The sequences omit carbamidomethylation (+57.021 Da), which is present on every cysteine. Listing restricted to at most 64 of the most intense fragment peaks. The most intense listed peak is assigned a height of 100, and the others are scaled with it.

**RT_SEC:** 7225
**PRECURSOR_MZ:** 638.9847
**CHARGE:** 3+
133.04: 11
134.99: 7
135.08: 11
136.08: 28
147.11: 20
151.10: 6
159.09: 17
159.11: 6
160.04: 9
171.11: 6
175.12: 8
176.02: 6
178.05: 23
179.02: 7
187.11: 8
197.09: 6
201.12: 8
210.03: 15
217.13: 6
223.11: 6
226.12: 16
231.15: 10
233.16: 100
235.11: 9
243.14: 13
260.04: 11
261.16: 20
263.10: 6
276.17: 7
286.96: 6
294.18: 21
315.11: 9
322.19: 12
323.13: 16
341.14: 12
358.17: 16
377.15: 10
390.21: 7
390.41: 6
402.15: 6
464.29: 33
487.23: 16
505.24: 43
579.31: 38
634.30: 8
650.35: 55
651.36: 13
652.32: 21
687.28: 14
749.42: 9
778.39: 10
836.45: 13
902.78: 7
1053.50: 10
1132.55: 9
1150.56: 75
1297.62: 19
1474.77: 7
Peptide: IFDNKFPGCSVAN[Deamidated]GLFK
Probability: 99%
Modified residues: deamidation on N13 | Calculated monoisotopic mass: 1913.9346 Da | Share of listed intensity explained: 63% | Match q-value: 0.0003 | From protein: Uncharacterized protein (LtaPh_2702300, A0A640KIW7) | Protein positions: 53-69 | Protein's organism: Leishmania tarentolae | Precursor neutral mass: 1913.932 Da | Order not fixed by the main ion series: I1-F2, D3-K5, G8-C9, G14-L15
Fragment assignments: y1+ at 147.11, y2+ at 294.18, y4+ at 464.29, y5+ at 579.31, y6+ at 650.35, y7+ at 749.42, y8+ at 836.45, y10+ at 1053.50, y11+ at 1150.56, y12+ at 1297.62, b2+ at 261.16, y2-H2O+ at 276.17, y11-H2O+ at 1132.55, a2+ at 233.16, SV-CO internal at 159.11, VA internal at 171.11, SV internal at 187.11, FD-CO internal at 235.11, NK internal at 243.14, FD internal at 263.10, PGC internal at 315.11, DNK internal at 358.17, FDN internal at 377.15, NKF internal at 390.21, PGCS internal at 402.15, FDNK internal at 505.24, C(cam) immonium at 133.04

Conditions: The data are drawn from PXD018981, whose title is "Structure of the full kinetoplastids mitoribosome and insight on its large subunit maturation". The study's record names Leishmania tarentolae and Trypanosoma cruzi cruzi. Proteolytic enzyme: trypsin. Fragmentation: HCD; instrument: Q Exactive.